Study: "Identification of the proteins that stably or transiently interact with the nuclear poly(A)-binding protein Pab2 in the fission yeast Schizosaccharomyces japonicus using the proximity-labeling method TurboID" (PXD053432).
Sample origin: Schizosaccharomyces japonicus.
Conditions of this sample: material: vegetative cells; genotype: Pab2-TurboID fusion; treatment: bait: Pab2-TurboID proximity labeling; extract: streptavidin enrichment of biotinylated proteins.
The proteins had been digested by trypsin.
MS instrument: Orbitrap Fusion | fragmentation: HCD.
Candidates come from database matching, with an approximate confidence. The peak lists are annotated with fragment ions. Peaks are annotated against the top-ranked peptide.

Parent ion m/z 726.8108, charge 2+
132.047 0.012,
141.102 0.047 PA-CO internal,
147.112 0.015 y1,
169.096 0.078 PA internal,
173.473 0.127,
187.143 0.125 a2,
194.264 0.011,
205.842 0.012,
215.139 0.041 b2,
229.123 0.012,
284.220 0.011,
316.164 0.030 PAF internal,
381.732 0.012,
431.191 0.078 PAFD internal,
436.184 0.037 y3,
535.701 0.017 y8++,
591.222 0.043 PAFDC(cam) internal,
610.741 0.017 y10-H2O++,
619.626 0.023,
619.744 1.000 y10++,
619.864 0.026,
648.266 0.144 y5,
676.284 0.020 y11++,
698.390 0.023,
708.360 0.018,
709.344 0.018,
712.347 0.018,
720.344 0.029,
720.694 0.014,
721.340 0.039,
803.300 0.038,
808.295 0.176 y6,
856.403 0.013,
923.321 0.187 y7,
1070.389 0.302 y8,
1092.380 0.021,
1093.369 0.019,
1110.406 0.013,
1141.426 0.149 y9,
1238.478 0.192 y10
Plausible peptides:
1. TLPAFDC(cam)PDC(cam)EK (confidence 99%)
PTMs: carbamidomethylation on C7 and carbamidomethylation on C10
Monoisotopic mass: 1451.6061 Da
Mass error: +0.6 ppm
Explained intensity: 84%
Source protein: CtIP-like endonuclease (ctp1, B6JXE8)
Residues: 229-240
Precursor neutral mass: 1451.607 Da
Order not shown by the fragments: P8-D9, C10-E11